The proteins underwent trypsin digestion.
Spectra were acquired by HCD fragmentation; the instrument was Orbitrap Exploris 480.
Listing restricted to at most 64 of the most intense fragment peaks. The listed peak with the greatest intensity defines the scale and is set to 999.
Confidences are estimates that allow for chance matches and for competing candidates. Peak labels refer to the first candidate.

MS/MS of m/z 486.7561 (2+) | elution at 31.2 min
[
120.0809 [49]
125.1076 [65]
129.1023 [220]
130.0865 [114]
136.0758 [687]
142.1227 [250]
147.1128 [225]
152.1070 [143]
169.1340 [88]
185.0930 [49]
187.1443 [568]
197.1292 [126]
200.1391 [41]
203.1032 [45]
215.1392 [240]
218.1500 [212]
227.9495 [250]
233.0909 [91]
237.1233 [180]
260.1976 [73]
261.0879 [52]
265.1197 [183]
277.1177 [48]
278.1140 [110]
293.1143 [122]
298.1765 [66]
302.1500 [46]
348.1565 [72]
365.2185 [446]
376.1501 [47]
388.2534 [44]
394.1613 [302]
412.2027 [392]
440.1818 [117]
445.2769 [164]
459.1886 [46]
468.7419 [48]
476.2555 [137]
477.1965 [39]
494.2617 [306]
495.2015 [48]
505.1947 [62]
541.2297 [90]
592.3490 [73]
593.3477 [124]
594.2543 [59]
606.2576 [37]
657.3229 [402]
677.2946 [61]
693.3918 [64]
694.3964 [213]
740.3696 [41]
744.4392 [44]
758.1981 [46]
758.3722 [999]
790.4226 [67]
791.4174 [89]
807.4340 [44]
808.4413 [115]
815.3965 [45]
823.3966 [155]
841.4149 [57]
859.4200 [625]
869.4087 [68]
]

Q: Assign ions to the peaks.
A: Imm-F (120.0809) | y1-H2O (129.1023) | y1-NH3 (130.0865) | Imm-Y (136.0758) | y1 (147.1128) | TT-H2O internal (185.0930) | a2 (187.1443) | b2-H2O (197.1292) | y2-H2O (200.1391) | TT internal (203.1032) | b2 (215.1392) | y2 (218.1500) | TY-CO internal (237.1233) | TY internal (265.1197) | EF internal (277.1177) | YE internal (293.1143) | b3-H2O (298.1765) | EFA internal (348.1565) | y3 (365.2185) | TYE-H2O internal (376.1501) | TYE internal (394.1613) | YEF internal (440.1818) | y4-H2O (476.2555) | y4 (494.2617) | TYEF internal (541.2297) | y5 (657.3229) | y6 (758.3722) | y7-H2O (841.4149) | y7 (859.4200)

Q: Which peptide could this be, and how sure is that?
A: LTTYEFAK, almost certain
Probable co-eluting peptide: YNTFGGALK, charge 2, m/z 485.75; its peaks: y2 (260.1976) | b2 (278.1140) | y4 (388.2534) | y5 (445.2769) | y6 (592.3490) | y7 (693.3918) | y8 (807.4340)